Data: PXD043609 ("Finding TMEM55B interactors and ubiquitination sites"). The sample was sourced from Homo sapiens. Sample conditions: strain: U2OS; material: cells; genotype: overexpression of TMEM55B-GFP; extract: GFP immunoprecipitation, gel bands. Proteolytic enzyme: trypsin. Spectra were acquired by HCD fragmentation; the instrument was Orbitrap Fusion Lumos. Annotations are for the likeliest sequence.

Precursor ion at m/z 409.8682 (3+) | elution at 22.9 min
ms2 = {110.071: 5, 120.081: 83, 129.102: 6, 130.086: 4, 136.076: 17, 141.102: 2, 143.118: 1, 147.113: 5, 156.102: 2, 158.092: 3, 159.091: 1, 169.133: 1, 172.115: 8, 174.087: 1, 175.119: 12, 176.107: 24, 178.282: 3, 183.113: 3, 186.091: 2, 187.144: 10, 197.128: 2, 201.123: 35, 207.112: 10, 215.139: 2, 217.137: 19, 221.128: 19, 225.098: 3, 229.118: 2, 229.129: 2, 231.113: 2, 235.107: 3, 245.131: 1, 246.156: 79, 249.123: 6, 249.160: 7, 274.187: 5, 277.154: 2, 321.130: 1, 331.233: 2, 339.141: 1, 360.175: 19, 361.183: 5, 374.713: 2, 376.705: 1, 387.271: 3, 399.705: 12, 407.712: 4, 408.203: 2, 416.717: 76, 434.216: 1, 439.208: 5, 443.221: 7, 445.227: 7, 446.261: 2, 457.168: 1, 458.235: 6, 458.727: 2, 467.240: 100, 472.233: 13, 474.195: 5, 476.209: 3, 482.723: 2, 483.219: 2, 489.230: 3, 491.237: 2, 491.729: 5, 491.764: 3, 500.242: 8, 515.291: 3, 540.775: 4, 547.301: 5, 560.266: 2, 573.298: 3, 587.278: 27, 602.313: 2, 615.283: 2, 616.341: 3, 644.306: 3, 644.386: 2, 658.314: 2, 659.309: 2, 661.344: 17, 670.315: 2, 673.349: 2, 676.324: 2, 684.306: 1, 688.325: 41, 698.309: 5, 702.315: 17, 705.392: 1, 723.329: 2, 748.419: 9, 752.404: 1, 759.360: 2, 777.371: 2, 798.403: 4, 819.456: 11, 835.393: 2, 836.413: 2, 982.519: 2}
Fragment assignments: y1 +R (175.119), y2 +V (274.187), y3 +L (387.271), y4 +C[Carbamidomethyl] (547.301), y5 +N (661.344), y6 +H (798.403), y6²⁺ (399.705), y7²⁺ +S (443.221), y8²⁺ +N (500.242), b2 +DL (229.118), y1-NH3 (158.092), y7-H2O²⁺ (434.216), y8-H2O²⁺ (491.237), y8-NH3²⁺ (491.729), a2 (201.123), immonium H (110.071)
Ranked matches:
1. DLNSHNC[Carbamidomethyl]LVR, 0.90
Modified residues: carbamidomethylation on C7
Monoisotopic mass: 1226.5826 Da
Protein match: LIM domain kinase 1 (LIMK1, P53667)
Residues: 460-469